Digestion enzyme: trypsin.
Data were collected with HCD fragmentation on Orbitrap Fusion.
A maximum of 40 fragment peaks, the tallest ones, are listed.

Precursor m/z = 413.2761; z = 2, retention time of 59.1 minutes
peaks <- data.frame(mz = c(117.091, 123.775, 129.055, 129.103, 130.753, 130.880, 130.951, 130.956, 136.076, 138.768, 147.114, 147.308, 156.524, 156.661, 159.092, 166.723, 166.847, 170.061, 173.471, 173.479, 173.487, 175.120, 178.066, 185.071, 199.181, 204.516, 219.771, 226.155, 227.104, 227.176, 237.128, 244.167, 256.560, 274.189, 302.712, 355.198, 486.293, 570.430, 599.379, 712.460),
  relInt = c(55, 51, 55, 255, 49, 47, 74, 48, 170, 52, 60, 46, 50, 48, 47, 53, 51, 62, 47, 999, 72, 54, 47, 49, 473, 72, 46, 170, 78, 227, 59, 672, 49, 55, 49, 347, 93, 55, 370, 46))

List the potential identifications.
LLLLEPK
ID confidence: 99%
Also possible: nothing close

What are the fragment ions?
{"y1": 147.11, "y2": 244.17, "y4": 486.29, "y5": 599.38, "y6": 712.46, "b2": 227.18, "y1-H2O": 129.10, "y2-H2O": 226.16, "y3-H2O": 355.20, "a2": 199.18, "int(EP)": 227.10}

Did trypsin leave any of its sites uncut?
No.

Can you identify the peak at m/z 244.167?
The peak at m/z 244.167 is the ion y2, which here means the last 2 residues (PK), charge 1+.

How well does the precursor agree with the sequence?
The calculated m/z comes out at 413.2758, for an error of +0.6 ppm.